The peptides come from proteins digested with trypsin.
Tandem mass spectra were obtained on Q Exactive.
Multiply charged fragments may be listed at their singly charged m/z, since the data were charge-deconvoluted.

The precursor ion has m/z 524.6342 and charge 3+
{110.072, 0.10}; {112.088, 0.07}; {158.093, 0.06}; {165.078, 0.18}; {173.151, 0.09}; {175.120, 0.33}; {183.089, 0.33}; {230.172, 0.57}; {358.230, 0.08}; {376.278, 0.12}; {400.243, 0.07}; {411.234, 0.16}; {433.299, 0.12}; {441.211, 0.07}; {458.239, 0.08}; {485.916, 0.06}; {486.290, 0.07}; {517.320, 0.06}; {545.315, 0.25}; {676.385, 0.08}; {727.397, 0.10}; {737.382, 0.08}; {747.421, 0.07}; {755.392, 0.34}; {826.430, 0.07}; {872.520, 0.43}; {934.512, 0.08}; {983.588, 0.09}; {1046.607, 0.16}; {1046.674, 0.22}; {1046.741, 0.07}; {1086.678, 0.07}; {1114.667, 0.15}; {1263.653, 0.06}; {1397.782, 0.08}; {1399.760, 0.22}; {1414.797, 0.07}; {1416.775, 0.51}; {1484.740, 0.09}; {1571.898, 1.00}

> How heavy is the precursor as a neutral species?
Take the m/z, subtract 1.00728, multiply what remains by 3, and you get 1570.881 Da.

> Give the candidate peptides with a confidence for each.
(+229.16)-QQVDGK(+229.16)PGER, almost certain, 99%

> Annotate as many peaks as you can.
1571.90: precursor, 230.17: cleaved tag, 872.52: y6, 175.12: y1, 1114.67: b6, 1397.78: b9, 458.24: y4, 358.23: b1, 441.21: y4-NH3, 1086.68: a6, 486.29: b2, 112.09: imm R-NH3, 158.09: y1-NH3

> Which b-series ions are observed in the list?
b1, b2, b6 and b9.

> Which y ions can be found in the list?
y1, y4 and y6.